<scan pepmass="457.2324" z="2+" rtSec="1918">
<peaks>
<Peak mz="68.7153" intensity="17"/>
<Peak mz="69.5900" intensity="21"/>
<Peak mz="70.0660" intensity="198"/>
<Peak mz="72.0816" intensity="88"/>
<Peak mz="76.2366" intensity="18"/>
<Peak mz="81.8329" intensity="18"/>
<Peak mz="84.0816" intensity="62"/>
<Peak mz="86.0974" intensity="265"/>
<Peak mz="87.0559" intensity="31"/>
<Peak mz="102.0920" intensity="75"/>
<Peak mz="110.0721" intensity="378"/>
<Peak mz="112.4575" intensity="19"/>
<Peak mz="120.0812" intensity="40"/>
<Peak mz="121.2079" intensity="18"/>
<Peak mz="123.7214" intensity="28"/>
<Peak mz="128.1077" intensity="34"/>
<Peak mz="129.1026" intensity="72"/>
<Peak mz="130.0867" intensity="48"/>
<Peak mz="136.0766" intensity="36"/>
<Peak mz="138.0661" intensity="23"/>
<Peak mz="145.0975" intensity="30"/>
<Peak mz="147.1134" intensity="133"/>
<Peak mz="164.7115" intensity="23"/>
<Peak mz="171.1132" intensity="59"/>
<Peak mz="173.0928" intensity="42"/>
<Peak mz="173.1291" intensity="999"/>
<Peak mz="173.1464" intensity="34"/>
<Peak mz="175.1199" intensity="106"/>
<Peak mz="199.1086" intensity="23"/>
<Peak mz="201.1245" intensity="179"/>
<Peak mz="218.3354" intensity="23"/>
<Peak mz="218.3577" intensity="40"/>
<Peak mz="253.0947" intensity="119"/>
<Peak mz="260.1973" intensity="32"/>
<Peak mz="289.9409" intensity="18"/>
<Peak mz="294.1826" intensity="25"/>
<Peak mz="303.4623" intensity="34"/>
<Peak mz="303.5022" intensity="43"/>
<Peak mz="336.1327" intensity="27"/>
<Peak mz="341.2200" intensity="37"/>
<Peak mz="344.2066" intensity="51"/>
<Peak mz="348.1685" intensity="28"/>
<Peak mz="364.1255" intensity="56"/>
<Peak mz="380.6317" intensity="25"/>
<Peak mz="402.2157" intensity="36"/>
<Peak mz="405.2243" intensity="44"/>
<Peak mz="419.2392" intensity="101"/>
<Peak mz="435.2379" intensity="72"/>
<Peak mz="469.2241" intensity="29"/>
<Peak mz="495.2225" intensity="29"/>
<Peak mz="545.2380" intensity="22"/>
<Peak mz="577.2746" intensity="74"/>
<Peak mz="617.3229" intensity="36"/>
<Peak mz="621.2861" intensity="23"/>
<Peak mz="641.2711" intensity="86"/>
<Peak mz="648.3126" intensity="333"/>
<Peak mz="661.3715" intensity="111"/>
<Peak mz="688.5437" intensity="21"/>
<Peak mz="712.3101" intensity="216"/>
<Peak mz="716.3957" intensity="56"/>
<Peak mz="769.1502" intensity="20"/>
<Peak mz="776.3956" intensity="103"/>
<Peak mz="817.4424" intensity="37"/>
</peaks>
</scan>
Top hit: HDLEPFR, probability 95%
PTMs: none; Molecular formula: C41H60N12O12; Error: +5.3 ppm; Share of listed intensity explained: 30%; Bond coverage: 4 of 6; Source protein: ADP-ribosylation factor-like protein 6-interacting protein 1 (Arl6IP1, Q9VES1); Location: 17-23; Residues whose order the peaks leave open: L3-E4, P5-F6
Labelled peaks:
mz,ion
110.07,immonium H
86.10,immonium L/I
70.07,immonium P
253.09,b2
661.37,y5
175.12,y1
776.40,y6
419.24,y3
120.08,immonium F
402.22,y3-NH3
495.22,b4
348.17,b3-H2O

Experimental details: Sampled organism(s): Drosophila melanogaster. Sample conditions: material: cultured cells; medium: Schneider's Drosophila medium; time: 48 h. The proteins underwent trypsin digestion. The mass spectrometer used was Q Exactive HF, with HCD as the fragmentation method.